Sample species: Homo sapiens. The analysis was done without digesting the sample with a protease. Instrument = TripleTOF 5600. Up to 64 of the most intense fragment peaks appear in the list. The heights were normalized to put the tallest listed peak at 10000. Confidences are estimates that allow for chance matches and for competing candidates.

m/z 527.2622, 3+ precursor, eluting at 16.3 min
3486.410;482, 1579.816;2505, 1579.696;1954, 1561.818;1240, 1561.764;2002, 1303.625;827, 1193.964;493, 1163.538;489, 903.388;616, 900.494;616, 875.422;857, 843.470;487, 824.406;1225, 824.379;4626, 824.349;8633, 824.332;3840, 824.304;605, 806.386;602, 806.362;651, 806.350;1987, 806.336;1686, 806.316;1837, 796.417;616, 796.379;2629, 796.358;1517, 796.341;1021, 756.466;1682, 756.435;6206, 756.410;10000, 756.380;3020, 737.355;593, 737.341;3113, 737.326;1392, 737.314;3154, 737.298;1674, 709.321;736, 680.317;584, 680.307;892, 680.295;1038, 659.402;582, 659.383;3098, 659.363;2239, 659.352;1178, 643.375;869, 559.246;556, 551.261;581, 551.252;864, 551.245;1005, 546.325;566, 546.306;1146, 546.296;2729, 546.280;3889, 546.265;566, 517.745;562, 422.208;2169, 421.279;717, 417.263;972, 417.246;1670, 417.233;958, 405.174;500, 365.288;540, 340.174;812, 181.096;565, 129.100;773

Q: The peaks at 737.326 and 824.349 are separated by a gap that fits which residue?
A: The gap amounts to 87.023; the matching residue is serine (S) at residue mass 87.032.

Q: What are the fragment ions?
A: [(417.25, "y3"), (546.30, "y4"), (659.36, "y5"), (756.44, "y6"), (843.47, "y7"), (900.49, "y8"), (422.21, "b4"), (551.26, "b5"), (680.30, "b6"), (737.33, "b7"), (824.35, "b8"), (517.75, "b10²⁺"), (1163.54, "b11"), (405.17, "b4-NH3"), (806.34, "b8-H2O"), (903.39, "b9-H2O"), (181.10, "a2"), (709.32, "a7"), (796.36, "a8")]

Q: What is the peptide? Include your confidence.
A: (-17.03)-QPGREEGSPLELER (near certain, 99%)

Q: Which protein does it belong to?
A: Amino acid transporter heavy chain SLC3A2 (SLC3A2, P08195), residues 600 to 613.

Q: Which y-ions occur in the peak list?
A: y3, y4, y5, y6, y7 and y8.